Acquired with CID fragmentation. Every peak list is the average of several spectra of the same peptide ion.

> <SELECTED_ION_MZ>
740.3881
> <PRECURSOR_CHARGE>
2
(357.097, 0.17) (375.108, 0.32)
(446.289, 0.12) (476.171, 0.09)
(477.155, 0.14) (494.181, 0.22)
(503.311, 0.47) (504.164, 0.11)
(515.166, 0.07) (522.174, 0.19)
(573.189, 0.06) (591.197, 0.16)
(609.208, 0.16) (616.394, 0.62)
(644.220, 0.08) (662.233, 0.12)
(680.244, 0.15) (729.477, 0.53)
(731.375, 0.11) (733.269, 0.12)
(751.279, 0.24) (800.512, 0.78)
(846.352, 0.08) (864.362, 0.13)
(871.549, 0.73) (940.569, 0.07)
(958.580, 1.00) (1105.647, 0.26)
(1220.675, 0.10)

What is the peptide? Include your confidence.
DGSDFSAAIIGSLVK
Posterior probability: 99%
Other contenders: none close

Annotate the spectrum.
357.097 is b4-18, 375.108 is b4, 446.289 is y4, 494.181 is a5, 503.311 is y5, 504.164 is b5-18, 522.174 is b5, 591.197 is b6-18, 609.208 is b6, 616.394 is y6, 662.233 is b7-18, 680.244 is b7, 729.477 is y7, 731.375 is parent-18^2, 733.269 is b8-18, 751.279 is b8, 800.512 is y8, 846.352 is b9-18, 864.362 is b9, 871.549 is y9, 940.569 is y10-18, 958.580 is y10, 1105.647 is y11, 1220.675 is y12

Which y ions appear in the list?
y4, y5, y6, y7, y8, y9, y10, y11 and y12.

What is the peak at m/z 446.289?
m/z 446.289 is identified as y4, representing the last 4 residues (SLVK), charge 1+.

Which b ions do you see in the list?
b4, b5, b6, b7, b8 and b9.

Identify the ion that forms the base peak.
m/z 958.580 is assigned as y10, that is, the last 10 residues (SAAIIGSLVK), charge 1+.